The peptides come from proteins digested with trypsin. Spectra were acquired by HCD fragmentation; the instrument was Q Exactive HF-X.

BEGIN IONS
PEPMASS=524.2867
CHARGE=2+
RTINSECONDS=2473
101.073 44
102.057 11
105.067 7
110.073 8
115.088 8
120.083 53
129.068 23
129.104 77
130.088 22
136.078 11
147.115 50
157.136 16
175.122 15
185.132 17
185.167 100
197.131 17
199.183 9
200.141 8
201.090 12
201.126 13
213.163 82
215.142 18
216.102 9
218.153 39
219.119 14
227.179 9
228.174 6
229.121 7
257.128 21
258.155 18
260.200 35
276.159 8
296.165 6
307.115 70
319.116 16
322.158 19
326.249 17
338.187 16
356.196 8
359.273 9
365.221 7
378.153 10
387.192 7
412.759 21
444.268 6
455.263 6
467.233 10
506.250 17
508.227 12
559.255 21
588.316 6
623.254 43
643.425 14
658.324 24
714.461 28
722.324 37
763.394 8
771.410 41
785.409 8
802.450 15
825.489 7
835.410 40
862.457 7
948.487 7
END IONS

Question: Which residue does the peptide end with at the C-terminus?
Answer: Residue: arginine (R).

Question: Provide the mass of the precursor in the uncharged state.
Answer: Mass (neutral) 1046.559 Da, computed as (m/z − 1.00728) × 2.

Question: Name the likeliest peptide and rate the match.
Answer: VLLVDADM[Oxidation]R (high, 99%)

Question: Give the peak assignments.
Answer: 175.12 (y1 +R) | 322.16 (y2 +M[Oxidation]) | 508.23 (y4 +AD) | 623.25 (y5 +D) | 722.32 (y6 +V) | 835.41 (y7 +L) | 948.49 (y8 +L) | 213.16 (b2 +VL) | 326.25 (b3 +L) | 559.26 (y5-CH4SO) | 658.32 (y6-CH4SO) | 771.41 (y7-CH4SO) | 185.17 (a2)

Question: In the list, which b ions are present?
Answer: b2 and b3.

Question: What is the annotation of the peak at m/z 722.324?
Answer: That peak, m/z 722.324, is y6: the last 6 residues (VDADMR), charge 1+.